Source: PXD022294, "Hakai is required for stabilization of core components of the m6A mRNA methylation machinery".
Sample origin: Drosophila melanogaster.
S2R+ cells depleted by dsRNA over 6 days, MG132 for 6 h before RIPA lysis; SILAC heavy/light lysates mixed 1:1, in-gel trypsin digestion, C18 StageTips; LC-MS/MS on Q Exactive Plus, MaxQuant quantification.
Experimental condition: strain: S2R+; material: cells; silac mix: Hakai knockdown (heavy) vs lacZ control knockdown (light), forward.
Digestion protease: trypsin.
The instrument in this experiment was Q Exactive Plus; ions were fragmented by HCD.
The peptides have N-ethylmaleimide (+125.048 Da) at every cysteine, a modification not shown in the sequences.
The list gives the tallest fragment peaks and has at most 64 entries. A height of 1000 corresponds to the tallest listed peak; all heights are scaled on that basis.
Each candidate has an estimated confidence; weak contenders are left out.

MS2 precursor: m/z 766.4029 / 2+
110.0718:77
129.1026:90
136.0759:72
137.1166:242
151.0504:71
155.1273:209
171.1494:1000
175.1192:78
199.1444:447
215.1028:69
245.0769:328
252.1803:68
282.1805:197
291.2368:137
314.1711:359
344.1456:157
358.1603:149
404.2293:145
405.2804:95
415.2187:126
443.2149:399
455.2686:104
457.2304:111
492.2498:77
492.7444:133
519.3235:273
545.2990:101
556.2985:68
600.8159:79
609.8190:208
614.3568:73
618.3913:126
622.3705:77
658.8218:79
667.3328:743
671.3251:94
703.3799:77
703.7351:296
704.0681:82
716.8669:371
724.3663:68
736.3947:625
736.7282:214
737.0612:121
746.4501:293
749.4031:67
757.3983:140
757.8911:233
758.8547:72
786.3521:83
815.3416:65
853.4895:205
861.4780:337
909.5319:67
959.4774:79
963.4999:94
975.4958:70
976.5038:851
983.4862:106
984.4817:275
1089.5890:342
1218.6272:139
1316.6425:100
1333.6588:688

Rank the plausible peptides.
VVDEIDDQVNNK[Label:13C(6)15N(2)]K[Label:13C(6)15N(2)], 99%

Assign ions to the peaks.
  137.1166 y1-18
  155.1273 y1
  171.1494 a2
  199.1444 b2
  215.1028 internal VD
  245.0769 internal DE
  291.2368 y2
  314.1711 b3
  344.1456 internal VDE
  358.1603 internal DEI
  405.2804 y3
  415.2187 a4
  443.2149 b4
  457.2304 internal VDEI
  519.3235 y4
  545.2990 y9^2+
  556.2985 b5
  600.8159 y10-18^2+
  609.8190 y10^2+
  618.3913 y5
  658.8218 y11-17^2+
  667.3328 y11^2+
  671.3251 b6
  716.8669 y12^2+
  746.4501 y6
  757.3983 parent-18^2+
  757.8911 parent-17^2+
  786.3521 b7
  861.4780 y7
  959.4774 y8-17
  976.5038 y8
  1089.5890 y9
  1218.6272 y10
  1316.6425 y11-17
  1333.6588 y11

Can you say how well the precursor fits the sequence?
Referenced to the computed m/z of 766.4003, the error is +3.4 ppm.

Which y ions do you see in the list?
y1, y2, y3, y4, y5, y6, y7, y8, y9, y10, y11 and y12.

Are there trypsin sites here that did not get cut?
Missed cleavages: none.

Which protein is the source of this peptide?
Zinc finger protein indra (indra, Q8IRH5), residues 346 to 358.